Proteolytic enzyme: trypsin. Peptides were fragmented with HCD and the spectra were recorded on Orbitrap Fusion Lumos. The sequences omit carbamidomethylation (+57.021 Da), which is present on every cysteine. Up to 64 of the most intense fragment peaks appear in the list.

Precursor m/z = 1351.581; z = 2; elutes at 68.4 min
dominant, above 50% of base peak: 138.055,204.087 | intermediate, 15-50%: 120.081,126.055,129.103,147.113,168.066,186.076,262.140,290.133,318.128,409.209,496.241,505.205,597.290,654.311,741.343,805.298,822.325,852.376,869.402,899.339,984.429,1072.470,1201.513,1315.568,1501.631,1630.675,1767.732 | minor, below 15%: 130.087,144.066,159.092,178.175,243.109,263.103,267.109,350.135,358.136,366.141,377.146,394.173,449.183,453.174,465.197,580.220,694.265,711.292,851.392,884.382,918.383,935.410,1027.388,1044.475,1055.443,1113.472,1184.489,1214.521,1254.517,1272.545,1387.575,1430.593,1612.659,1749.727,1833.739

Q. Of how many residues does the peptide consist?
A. Its length is 23 residues.

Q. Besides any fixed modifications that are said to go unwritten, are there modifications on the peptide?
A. No, there is none to report.

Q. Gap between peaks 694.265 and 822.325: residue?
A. The residue matching the gap of 128.060 is glutamine (Q), residue mass 128.059.

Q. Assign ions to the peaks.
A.
  318.128 b2
  496.241 y4
  290.133 a2
  741.343 y7
  262.140 y2
  654.311 y6
  1767.732 y16
  852.376 y8-17
  869.402 y8
  409.209 y3
  1501.631 y14
  822.325 b6
  1315.568 y12
  1201.513 b9
  984.429 y9
  129.103 y1-18
  1072.470 b8
  805.298 b6-17
  120.081 Imm-F
  1630.675 y15
  147.113 y1
  505.205 internal-FDNQ
  597.290 y5
  1430.593 y13
  1387.575 b11
  694.265 b5
  1272.545 b10
  1214.521 y11
  243.109 internal-NQ
  159.092 Imm-W
  1113.472 y10
  918.383 b7-17
  1044.475 a8
  358.136 internal-DNQ
  130.087 y1-17
  851.392 y8-18
  453.174 internal-HEAD
  267.109 internal-HE
  377.146 internal-FDN
  465.197 b3
  935.410 b7
  449.183 internal-WFD
  580.220 b4
  1749.727 y16-18
  1833.739 b15
  263.103 internal-FD
  1055.443 b8-17
  350.135 internal-SFD
  1184.489 b9-17
  1612.659 y15-18

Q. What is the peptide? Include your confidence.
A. MWFDNQIHEADTTEDQSGTSFDK
Probability: 99%

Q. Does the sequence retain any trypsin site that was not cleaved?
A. There are none.

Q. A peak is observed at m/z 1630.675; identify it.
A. The peak at m/z 1630.675 belongs to y15, i.e. the last 15 residues (EADTTEDQSGTSFDK), charge 1+.

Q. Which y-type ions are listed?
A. y1, y2, y3, y4, y5, y6, y7, y8, y9, y10, y11, y12, y13, y14, y15 and y16.